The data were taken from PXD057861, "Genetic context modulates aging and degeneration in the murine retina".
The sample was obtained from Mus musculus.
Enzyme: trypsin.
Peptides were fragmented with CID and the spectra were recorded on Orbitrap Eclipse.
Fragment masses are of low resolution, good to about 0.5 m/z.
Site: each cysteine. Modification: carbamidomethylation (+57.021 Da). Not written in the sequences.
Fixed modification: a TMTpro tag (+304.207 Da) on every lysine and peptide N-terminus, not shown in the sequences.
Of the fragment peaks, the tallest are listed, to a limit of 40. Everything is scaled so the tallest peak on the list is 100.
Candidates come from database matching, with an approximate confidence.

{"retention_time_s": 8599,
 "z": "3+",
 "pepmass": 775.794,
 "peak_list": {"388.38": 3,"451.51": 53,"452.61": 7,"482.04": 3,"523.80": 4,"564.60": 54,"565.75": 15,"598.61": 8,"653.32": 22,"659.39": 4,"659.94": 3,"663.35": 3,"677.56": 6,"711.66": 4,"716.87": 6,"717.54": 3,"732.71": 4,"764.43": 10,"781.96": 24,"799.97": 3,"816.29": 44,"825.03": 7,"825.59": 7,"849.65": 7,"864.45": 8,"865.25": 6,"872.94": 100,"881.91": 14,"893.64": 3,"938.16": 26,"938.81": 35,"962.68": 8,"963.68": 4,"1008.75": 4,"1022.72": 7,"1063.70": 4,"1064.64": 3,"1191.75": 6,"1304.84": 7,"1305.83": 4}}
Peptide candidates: {"VGAMSVLTQLQESLLK": "almost certain"}
PTMs: only the fixed ones
Chemical formula: C91[13C]14H183N21[15N]4O30S
Calculated monoisotopic mass: 2324.3634 Da
Intensity explained: 75%
Bonds covered: 11 of 15
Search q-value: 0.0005
Protein: S-arrestin (Sag, P20443)
Location: 95-110
Protein's organism: Mus musculus
Precursor neutral mass: 2324.360 Da
Specificity: one end was not made by the enzyme
Order not fixed by the main ion series: V1-M4, S5-V6
Annotated peaks: 451.51 (y1); 452.61 (y1 isotope); 564.60 (y2); 565.75 (y2 isotope); 653.32 (b10^2+); 663.35 (b4); 677.56 (y3); 764.43 (y4); 816.29 (b13-H2O^2+); 825.03 (b13^2+); 849.65 (b6); 872.94 (b14-H2O^2+); 881.91 (b14^2+); 893.64 (y5); 938.16 (b15^2+); 962.68 (b7); 963.68 (b7 isotope); 1063.70 (b8); 1064.64 (b8 isotope); 1191.75 (b9); 1304.84 (b10); 1305.83 (b10 isotope)